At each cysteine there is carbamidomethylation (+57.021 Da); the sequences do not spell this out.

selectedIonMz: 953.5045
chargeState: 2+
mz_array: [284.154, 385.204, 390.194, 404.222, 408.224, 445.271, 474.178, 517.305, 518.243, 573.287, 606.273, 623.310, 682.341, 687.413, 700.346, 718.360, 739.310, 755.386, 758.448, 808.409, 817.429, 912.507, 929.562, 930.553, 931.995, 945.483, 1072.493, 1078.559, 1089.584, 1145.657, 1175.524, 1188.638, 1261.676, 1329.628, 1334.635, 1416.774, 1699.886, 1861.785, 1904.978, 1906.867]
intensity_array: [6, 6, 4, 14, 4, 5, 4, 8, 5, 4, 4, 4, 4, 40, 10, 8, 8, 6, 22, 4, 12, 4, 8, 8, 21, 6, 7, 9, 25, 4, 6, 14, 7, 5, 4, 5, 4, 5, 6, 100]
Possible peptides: {"STLTDSLVCK[+43.0058]AGIIASAR": "about even"}
Fragment matches: 385.204 -> b4-H2O; 404.222 -> y4; 517.305 -> y5; 518.243 -> b5; 687.413 -> y7; 700.346 -> b7-H2O; 718.360 -> b7; 758.448 -> y8; 817.429 -> b8; 929.562 -> y9; 1089.584 -> y10; 1188.638 -> y11; 1699.886 -> y16-H2O

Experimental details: Species of origin: Mus musculus. The sample: material: sperm from caudal epididymis; time: 8 weeks old; multiplexed genotypes: Tmem232 knockout and wild type. The sample was digested using trypsin. The data come from timsTOF Pro. Fragment peaks have been charge-reduced to 1+ wherever their charge could be determined.